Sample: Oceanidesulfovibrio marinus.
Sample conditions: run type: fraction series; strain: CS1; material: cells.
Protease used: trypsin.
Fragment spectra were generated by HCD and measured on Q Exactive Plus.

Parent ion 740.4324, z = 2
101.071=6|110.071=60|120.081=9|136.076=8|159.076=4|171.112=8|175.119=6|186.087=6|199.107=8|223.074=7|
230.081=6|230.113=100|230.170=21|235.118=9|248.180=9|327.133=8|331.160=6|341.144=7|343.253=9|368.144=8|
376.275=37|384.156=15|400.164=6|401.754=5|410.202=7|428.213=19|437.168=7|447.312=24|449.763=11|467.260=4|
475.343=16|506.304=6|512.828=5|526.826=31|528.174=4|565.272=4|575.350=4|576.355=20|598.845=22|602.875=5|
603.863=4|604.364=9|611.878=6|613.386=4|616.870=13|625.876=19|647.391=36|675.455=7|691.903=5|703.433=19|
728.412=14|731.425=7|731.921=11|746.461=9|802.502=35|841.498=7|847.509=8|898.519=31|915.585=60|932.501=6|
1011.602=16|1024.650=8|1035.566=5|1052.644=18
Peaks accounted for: 230.113: y_2 | 331.160: y_3 | 428.213: y_4 | 565.272: y_5 | 343.253: b_1 | 604.364: b_3 | 703.433: b_4 | 802.502: b_5 | 915.585: b_6 | 1052.644: b_7 | 526.826: b_7^2 | 575.350: b_8^2 | 625.876: b_9^2 | 410.202: y_4-H2O | 616.870: b_9-H2O^2 | 1024.650: a_7 | 731.425: parent-H2O^2 | 731.921: parent-NH3^2 | 171.112: internal PT-CO | 199.107: internal PT | 235.118: internal HP | 110.071: H immonium | 120.081: F immonium | 230.170: whole tag
Call: [TMT6plex]-LFNVVLHPTPN, 0.99
Modifications: a TMT 6/10/11-plex tag on the N-terminus
Elemental formula: C67[13C]4H111N16[15N]O17
Calculated monoisotopic mass: 1478.8448 Da
Precursor mass error: +3.7 ppm
Intensity explained: 54%
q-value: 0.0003
Protein: Menaquinol oxidoreductase (DQK91_17355, A0A6P1ZGE3)
Position in protein: 113-123
Organism: Oceanidesulfovibrio marinus
Precursor neutral mass: 1478.850 Da
Peptide ends: one end was not made by the enzyme
Residues whose order the peaks leave open: F2-N3, P10-N11